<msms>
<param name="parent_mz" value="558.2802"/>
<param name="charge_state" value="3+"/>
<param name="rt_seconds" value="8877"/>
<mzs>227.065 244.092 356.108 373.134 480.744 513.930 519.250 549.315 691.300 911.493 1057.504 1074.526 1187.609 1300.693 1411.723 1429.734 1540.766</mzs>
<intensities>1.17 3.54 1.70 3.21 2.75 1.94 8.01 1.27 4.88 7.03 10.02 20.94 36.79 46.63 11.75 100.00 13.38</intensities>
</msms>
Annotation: 227.065 b2-NH3; 244.092 b2; 356.108 b3-NH3; 373.134 b3; 480.744 y9++; 519.250 y5; 691.300 y7; 1057.504 y10-NH3; 1074.526 y10; 1187.609 y11; 1300.693 y12; 1411.723 y13-H2O; 1429.734 y13; 1540.766 y14-NH3
Hits:
1) DQELINLRGDGTGER | near certain
Modified residues: none
Chemical formula: C67H113N23O27
Monoisotopic mass: 1671.8176 Da
Bond coverage: 7 of 14
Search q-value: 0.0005
From protein: Lipoxygenase (LOC112292817, A4ZFY7)
Location: 240-254
Organism: Physcomitrium patens
Precursor neutral mass: 1671.819 Da

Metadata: The sample comes from Physcomitrium patens. Digestion enzyme: trypsin. Acquired on LTQ Orbitrap Velos.